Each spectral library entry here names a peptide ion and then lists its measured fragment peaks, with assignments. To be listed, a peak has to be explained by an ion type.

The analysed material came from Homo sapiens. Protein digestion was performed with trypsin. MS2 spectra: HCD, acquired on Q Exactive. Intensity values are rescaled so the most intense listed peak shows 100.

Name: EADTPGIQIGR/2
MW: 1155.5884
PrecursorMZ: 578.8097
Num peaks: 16
84.045 16 imm(E-H2O)
86.097 100 imm(L/I)
88.040 13 imm(D)
102.056 19 a1
173.094 9 a2
175.121 23 y1
183.079 9 b2-H2O
232.142 9 y2
298.108 11 b3-H2O
370.728 22 y7^2+
399.157 10 b4-H2O
473.286 9 y4
571.242 59 b6
643.391 15 y6
740.451 67 y7
956.526 11 y9
P(correct): 99%

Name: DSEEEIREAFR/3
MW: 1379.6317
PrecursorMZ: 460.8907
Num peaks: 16
102.056 34 imm(E)
120.082 52 imm(F)
175.073 52 a2
175.121 38 y1
185.058 10 b2-H2O
203.070 16 b2
339.691 18 y5^2+
396.229 75 y6^2+
451.743 12 y7-H2O^2+
452.245 12 y7-NH3^2+
516.274 17 y8-H2O^2+
522.270 11 y4
525.279 95 y8^2+
580.798 33 y9-H2O^2+
589.801 100 y9^2+
633.313 24 y10^2+
P(correct): 99%

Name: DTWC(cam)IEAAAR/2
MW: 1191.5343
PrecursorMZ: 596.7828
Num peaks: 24
84.045 3 imm(E-H2O)
86.097 32 imm(L/I)
133.044 5 imm(C(cam))
159.094 100 imm(W)
175.121 14 y1
189.089 15 a2
199.074 3 b2-H2O
215.141 4 internal IE-CO
217.084 8 b2
243.136 4 internal IE
274.124 4 internal C(cam)I
317.199 9 y3
319.126 4 internal WC(cam)-CO
347.123 10 internal WC(cam)
385.154 13 b3-H2O
388.234 19 y4
403.164 5 b3
480.229 8 y8-NH3^2+
499.262 4 y5-H2O
517.280 44 y5
630.364 55 y6
773.369 4 y7-NH3
790.397 77 y7
976.482 17 y8
P(correct): 99%